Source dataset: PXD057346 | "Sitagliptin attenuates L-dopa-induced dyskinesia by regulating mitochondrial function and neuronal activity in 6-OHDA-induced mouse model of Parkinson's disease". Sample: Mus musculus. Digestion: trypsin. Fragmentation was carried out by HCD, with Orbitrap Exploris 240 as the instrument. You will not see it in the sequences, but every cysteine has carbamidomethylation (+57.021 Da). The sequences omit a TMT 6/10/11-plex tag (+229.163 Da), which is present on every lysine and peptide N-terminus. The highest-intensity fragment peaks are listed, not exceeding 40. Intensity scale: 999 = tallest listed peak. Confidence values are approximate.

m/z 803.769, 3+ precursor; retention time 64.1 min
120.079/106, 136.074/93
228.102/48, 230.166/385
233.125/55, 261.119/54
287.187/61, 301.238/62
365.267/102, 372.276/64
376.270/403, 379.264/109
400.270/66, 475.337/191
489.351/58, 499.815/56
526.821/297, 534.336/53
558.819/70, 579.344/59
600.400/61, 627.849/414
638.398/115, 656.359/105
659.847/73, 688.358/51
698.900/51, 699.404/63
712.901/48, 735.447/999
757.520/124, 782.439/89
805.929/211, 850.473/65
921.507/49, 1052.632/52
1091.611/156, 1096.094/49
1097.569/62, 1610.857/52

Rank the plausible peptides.
GLKPM[+15.9949]DSN[+0.9840]GLADPYVK
Chance of being right: 0.95

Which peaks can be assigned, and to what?
136.074  immonium Y
230.166  tag ion
233.125  int(PY-CO)
261.119  int(PY)
287.187  b1
372.276  a2
376.270  y1
379.264  b3^2+
400.270  b2
475.337  y2
558.819  b6^2+
638.398  y3
659.847  b8^2+
688.358  b9^2+
735.447  y4
757.520  b3
782.439  prec-CH4SO^3+
850.473  y5
921.507  y6
1052.632  b6-CH4SO
1091.611  y8
1610.857  b12-CH4SO

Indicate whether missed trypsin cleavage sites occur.
No missed cleavages.

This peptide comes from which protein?
Rabphilin-3A (Rph3a, P47708), residues 405 to 420.